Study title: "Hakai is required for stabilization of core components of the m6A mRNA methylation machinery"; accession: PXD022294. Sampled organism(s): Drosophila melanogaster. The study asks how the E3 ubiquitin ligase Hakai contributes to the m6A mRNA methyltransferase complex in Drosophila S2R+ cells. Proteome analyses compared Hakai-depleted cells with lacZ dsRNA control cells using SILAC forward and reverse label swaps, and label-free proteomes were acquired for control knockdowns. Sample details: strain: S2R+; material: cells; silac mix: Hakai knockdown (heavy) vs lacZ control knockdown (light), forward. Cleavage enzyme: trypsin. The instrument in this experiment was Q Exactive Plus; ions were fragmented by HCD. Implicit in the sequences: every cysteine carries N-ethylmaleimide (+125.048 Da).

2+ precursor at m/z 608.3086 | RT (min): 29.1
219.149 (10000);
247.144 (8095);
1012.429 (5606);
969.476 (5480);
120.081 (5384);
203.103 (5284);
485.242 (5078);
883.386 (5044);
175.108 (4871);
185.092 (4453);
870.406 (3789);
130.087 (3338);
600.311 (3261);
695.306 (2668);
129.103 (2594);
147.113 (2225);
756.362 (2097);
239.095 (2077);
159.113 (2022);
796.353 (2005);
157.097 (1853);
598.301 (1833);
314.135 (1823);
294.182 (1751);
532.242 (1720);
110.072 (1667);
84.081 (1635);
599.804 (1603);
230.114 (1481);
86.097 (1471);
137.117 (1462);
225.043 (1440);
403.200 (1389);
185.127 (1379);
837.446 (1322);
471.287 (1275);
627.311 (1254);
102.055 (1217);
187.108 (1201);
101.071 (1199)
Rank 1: FVVNGSHDVNK
Assignment confidence: very likely, 90%
PTMs: none
Elemental formula: C53H82N16O17
Error: -1.4 ppm
Cleavages seen: 4 of 10
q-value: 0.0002
From protein: Eukaryotic translation initiation factor 5 (eIF5, Q9VXK6)
Protein positions: 75-85
Organism: Drosophila melanogaster
Residues the ladder does not order: F1-V2, G5-N10
Annotation: 147.113 [y1], 756.362 [y7], 870.406 [y8], 969.476 [y9], 485.242 [y9^2], 247.144 [b2], 129.103 [y1-18], 130.087 [y1-17], 219.149 [a2], 84.081 [K-17 immonium], 110.072 [H immonium], 120.081 [F immonium]